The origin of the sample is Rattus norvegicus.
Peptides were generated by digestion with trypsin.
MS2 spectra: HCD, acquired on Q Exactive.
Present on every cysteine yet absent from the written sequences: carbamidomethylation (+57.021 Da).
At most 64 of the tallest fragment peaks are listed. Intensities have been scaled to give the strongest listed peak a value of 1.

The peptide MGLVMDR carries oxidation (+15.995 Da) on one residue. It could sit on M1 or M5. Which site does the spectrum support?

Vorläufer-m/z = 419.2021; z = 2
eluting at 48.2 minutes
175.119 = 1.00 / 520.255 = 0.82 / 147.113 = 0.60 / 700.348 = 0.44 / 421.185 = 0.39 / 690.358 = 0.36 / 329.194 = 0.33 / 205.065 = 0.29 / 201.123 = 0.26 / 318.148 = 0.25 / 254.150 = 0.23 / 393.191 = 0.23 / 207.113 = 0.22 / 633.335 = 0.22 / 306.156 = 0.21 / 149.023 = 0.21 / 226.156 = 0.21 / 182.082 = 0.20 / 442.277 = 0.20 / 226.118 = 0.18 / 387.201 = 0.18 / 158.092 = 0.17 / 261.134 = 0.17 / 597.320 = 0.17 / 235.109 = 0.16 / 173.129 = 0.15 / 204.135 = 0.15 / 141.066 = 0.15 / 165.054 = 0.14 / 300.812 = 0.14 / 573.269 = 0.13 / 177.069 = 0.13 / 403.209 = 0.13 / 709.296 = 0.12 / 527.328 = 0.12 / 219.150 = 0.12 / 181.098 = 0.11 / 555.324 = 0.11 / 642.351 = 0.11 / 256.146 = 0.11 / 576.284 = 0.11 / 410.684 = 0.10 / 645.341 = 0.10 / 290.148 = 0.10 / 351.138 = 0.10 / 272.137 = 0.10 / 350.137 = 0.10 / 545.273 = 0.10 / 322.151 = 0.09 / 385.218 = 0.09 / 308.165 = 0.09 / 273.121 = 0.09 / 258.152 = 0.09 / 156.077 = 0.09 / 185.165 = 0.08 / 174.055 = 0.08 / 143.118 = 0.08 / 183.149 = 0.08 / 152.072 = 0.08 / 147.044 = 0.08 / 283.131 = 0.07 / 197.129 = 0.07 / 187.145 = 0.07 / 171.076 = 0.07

Result: site M1, M[+15.9949]GLVMDR. Compatible with y3 at 421.185, y4 at 520.255 and y6 at 690.358: M1. Not compatible: M5.

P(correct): 0.99
Explained peaks: {"141.066": "b2-CH4SO", "158.092": "y1-NH3", "175.119": "y1", "177.069": "a2", "205.065": "b2", "254.150": "b3-CH4SO", "272.137": "y2-H2O", "273.121": "y2-NH3", "290.148": "y2", "308.165": "y5-H2O++", "318.148": "b3", "387.201": "precursor-CH4SO++", "410.684": "precursor-NH3++", "421.185": "y3", "520.255": "y4", "633.335": "y5", "690.358": "y6"}